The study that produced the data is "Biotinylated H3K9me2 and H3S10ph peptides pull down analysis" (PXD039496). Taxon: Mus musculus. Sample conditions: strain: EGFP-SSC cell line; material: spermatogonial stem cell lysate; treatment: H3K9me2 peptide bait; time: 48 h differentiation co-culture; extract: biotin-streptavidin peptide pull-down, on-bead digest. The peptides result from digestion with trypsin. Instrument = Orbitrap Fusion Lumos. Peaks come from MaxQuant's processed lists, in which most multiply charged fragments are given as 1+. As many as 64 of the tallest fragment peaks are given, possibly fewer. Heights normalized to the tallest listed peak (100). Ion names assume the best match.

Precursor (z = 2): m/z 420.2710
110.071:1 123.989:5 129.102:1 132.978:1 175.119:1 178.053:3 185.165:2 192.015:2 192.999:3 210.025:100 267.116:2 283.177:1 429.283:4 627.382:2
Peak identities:
m/z 129.102: y1-H2O
m/z 185.165: a2
m/z 429.283: y4
m/z 627.382: y6
Suggested sequence: LVPTPGKK
Confidence in the match: medium
Also possible: none in contention
Measured neutral mass: 838.527 Da